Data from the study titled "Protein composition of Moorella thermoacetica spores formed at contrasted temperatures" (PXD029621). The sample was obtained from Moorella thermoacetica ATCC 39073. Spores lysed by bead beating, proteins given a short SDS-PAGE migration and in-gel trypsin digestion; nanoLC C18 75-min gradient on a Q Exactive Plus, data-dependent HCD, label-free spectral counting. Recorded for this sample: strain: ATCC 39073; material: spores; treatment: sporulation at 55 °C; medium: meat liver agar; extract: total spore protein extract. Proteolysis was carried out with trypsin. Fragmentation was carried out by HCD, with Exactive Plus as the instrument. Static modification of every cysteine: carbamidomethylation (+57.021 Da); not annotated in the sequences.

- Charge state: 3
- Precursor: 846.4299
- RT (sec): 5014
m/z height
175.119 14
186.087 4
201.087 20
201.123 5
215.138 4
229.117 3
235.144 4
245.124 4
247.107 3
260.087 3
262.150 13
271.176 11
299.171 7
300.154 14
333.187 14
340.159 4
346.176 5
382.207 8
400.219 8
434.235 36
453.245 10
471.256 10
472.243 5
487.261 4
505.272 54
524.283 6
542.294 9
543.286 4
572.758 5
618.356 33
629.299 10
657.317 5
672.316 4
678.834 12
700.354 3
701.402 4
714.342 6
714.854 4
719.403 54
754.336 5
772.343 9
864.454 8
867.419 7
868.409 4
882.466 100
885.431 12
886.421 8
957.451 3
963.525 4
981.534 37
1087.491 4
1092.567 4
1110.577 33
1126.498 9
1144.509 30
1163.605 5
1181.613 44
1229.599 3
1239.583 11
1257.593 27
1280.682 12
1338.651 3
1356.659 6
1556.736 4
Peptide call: AGGLTAADDISDGLVAEVYTLATASR, 99%
PTMs: none; Molecular formula: C108H177N29O41; Calculated monoisotopic mass: 2536.2657 Da; Share of listed intensity explained: 89%; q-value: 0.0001; Precursor neutral mass: 2536.268 Da
Peak identities: y1 = 175.119, y2 = 262.150, y3 = 333.187, y4 = 434.235, y5 = 505.272, y6 = 618.356, y7 = 719.403, y8 = 882.466, y9 = 981.534, y10 = 1110.577, y11 = 1181.613, y12 = 1280.682, b3 = 186.087, b4 = 299.171, b5 = 400.219, b6 = 471.256, b7 = 542.294, b8 = 657.317, b9 = 772.343, b10 = 885.431, b12 = 1087.491, b13 = 1144.509, b14 = 1257.593, b15 = 1356.659, b17 = 1556.736, y2-NH3 = 245.124, y5-H2O = 487.261, y8-H2O = 864.454, y9-H2O = 963.525, y10-H2O = 1092.567, y11-H2O = 1163.605, b5-H2O = 382.207, b6-H2O = 453.245, b7-H2O = 524.283, b9-H2O = 754.336, b10-H2O = 867.419, b13-H2O = 1126.498, b14-H2O = 1239.583, b15-H2O = 1338.651, a4 = 271.176, a14 = 1229.599, AE internal = 201.087, IS internal = 201.123, LT internal = 215.138, DI internal = 229.117, SDG internal = 260.087, VAE internal = 300.154